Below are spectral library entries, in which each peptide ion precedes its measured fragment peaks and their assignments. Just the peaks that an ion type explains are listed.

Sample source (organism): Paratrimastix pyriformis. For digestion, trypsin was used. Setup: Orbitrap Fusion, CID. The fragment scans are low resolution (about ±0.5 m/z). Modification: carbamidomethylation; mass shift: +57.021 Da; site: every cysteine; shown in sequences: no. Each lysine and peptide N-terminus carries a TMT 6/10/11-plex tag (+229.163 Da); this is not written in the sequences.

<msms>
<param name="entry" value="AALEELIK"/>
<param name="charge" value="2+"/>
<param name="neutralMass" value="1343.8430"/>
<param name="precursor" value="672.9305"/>
<mz_array>273.2 301.3 344.3 358.2 372.3 376.3 377.2 457.3 471.4 485.3 489.3 490.4 586.3 602.4 614.3 664.1 715.4 731.4 743.3 744.5 842.5 856.6 860.5 941.6 969.6 973.7 1044.7</mz_array>
<intensity_array>112 360 126 109 512 999 77 90 57 474 615 55 327 588 717 942 65 644 764 64 109 830 590 54 713 505 559</intensity_array>
<ann>"a1+" "b1+" "a2+" "y1-H2O+" "b2+" "y1+" "y1+ iso1" "a3+" "y2-H2O+" "b3+" "y2+" "y2+ iso1" "a4+" "y3+" "b4+" "parent-H2O++" "a5+" "y4+" "b5+" "b5+ iso1" "y5-H2O+" "b6+" "y5+" "a7+" "b7+" "y6+" "y7+"</ann>
</msms>
Certainty: very strong, 99%

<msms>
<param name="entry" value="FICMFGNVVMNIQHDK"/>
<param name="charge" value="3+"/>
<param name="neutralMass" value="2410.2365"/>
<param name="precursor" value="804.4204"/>
<mz_array>314.8 359.3 376.3 435.3 464.8 490.3 491.4 557.9 599.9 607.3 628.3 629.3 649.4 714.9 739.4 742.3 756.4 757.6 781.5 828.4 869.6 928.5 961.3 983.6 984.6 985.7 1018.7 1099.6 1100.6 1114.6 1115.5 1198.7 1199.8 1213.8 1214.9 1297.8 1298.8 1428.8 1429.8 1542.7 1543.9 1655.9 1784.0</mz_array>
<intensity_array>80 24 282 31 111 90 276 102 999 56 510 59 202 21 227 53 330 36 305 193 126 135 150 182 50 90 298 232 76 225 34 260 65 96 24 203 40 76 23 66 21 39 60</intensity_array>
<ann>"y3++" "y1-NH3+" "y1+" "y5++" "b5++" "b2+" "y2+" "y7++" "b8++" "y8++" "y3+" "y3+ iso1" "b9++" "b10++" "y4-NH3+" "y11++" "y4+" "y4+ iso1" "b4+" "b12++" "y5+" "b5+" "b14++ or y14++" "y6+" "y6+ iso1" "b6+" "b15++" "b7+" "b7+ iso1" "y7+" "y7+ iso1" "b8+" "b8+ iso1" "y8+" "y8+ iso1" "b9+" "b9+ iso1" "b10+" "b10+ iso1" "b11+" "b11+ iso1" "b12+" "b13+"</ann>
</msms>
Certainty: very strong, 99%